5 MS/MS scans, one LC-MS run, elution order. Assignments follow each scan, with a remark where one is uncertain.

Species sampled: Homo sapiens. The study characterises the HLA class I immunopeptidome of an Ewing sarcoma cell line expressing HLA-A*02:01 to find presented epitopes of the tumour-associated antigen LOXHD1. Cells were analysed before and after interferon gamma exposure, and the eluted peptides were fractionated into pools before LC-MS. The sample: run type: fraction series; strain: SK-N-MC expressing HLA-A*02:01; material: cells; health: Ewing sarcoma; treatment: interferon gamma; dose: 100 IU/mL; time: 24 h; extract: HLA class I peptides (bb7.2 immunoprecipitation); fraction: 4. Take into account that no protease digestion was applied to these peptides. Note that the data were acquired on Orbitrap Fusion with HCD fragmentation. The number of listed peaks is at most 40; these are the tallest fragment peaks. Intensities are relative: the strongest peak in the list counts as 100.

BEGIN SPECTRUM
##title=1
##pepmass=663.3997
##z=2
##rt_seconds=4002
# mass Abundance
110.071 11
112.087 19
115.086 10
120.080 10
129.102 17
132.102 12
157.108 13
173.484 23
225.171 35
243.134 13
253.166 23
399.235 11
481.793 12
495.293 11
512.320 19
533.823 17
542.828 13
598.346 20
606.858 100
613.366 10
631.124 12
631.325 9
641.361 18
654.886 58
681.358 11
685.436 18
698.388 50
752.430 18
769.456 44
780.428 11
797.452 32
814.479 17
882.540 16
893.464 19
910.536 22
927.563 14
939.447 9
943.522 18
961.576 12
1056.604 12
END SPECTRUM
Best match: RLLEEGVLRQI
Confidence in the match: 0.99
Chemical formula: C58H104N18O17 | Intensity explained: 55% | Order taken from the database: R1-L2
Ions assigned: 132.102 is y1, 685.436 is y6, 814.479 is y7, 943.522 is y8, 1056.604 is y9, 512.320 is b4, 641.361 is b5, 698.388 is b6, 797.452 is b7, 910.536 is b8, 533.823 is b9 2+, 243.134 is y2-NH3, 253.166 is b2-NH3, 495.293 is b4-NH3, 681.358 is b6-NH3, 780.428 is b7-NH3, 613.366 is a5, 769.456 is a7, 882.540 is a8, 654.886 is precursor-NH3 2+, 112.087 is imm. R-NH3

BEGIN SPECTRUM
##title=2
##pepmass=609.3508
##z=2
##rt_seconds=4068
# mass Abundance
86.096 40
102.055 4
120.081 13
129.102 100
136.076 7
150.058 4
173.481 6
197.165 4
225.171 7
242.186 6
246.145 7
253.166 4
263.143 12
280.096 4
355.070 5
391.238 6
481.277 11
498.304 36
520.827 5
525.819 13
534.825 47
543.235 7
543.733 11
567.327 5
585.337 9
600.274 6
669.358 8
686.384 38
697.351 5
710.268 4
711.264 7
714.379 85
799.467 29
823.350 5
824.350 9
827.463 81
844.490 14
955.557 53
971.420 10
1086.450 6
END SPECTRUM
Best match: RLLDSEIKIM
Confidence in the match: 0.99
Chemical formula: C53H96N14O16S | Intensity explained: 67% | Order taken from the database: R1-D4
Ions assigned: 150.058 is y1, 263.143 is y2, 391.238 is y3, 498.304 is b4, 585.337 is b5, 714.379 is b6, 827.463 is b7, 955.557 is b8, 534.825 is b9 2+, 253.166 is b2-NH3, 481.277 is b4-NH3, 567.327 is b5-H2O, 697.351 is b6-NH3, 525.819 is b9-H2O 2+, 686.384 is a6, 799.467 is a7, 242.186 is internal-IK, 86.096 is imm. L/I, 102.055 is imm. E

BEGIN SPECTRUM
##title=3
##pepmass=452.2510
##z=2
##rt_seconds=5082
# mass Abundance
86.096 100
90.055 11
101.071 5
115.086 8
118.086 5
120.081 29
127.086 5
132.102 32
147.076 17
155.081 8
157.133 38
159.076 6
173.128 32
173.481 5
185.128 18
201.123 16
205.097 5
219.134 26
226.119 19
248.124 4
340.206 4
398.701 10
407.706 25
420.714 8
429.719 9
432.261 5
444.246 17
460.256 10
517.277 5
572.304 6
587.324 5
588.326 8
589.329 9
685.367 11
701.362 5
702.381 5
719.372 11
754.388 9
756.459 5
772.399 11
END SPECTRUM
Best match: ALFGAGPASI
Confidence in the match: 0.99
Chemical formula: C42H66N10O12 | Intensity explained: 69% | Order taken from the database: A1-L2, G4-A5, P7-A8
Ions assigned: 132.102 is y1, 219.134 is y2, 444.246 is y5, 572.304 is y7, 719.372 is y8, 185.128 is b2, 460.256 is b5, 517.277 is b6, 685.367 is b8, 772.399 is b9, 201.123 is y2-H2O, 701.362 is y8-H2O, 754.388 is b9-H2O, 157.133 is a2, 432.261 is a5, 127.086 is internal-GP-CO, 155.081 is internal-GP, 159.076 is internal-AS, 205.097 is internal-FG, 226.119 is internal-AGP, 86.096 is imm. L/I, 120.081 is imm. F

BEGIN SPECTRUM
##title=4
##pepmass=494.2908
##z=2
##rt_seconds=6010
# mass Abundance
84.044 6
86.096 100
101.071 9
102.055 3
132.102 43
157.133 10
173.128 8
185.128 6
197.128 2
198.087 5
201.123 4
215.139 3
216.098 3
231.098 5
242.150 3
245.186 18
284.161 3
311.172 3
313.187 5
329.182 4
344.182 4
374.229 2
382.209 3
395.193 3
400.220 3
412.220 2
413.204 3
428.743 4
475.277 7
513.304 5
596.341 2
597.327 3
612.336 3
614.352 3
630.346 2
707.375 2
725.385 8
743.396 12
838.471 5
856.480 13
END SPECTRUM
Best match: ALQSLTELL
Confidence in the match: 0.99
Chemical formula: C44H78N10O15 | Intensity explained: 93% | Order taken from the database: A1-L2
Ions assigned: 132.102 is y1, 245.186 is y2, 374.229 is y3, 475.277 is y4, 185.128 is b2, 313.187 is b3, 400.220 is b4, 513.304 is b5, 614.352 is b6, 743.396 is b7, 856.480 is b8, 382.209 is b4-H2O, 596.341 is b6-H2O, 597.327 is b6-NH3, 725.385 is b7-H2O, 838.471 is b8-H2O, 157.133 is a2, 173.128 is internal-SL-CO, 197.128 is internal-LT-H2O, 198.087 is internal-QS-H2O, 201.123 is internal-SL, 215.139 is internal-LT, 216.098 is internal-QS, 231.098 is internal-TE, 242.150 is internal-LQ, 311.172 is internal-LQS-H2O, 329.182 is internal-LQS, 344.182 is internal-LTE, 84.044 is imm. E-H2O, 86.096 is imm. L/I, 101.071 is imm. Q, 102.055 is imm. E

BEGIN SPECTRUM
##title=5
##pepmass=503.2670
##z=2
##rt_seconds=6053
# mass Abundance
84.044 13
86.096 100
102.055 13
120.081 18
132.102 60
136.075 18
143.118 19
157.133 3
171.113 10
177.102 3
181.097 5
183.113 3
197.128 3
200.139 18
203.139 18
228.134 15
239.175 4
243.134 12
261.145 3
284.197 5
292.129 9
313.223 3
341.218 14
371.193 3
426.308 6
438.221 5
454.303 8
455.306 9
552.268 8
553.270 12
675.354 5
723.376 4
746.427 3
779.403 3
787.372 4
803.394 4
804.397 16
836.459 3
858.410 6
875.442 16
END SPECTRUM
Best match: NLIEGFEAL
Confidence in the match: 0.75
Also possible: INLFGEEAL [0.25]
Ions assigned for the first candidate: 132.102 is y1, 203.139 is y2, 228.134 is b2, 341.218 is b3, 803.394 is b7, 200.139 is a2, 313.223 is a3, 243.134 is internal-IE, 84.044 is imm. E-H2O, 86.096 is imm. L/I, 102.055 is imm. E, 120.081 is imm. F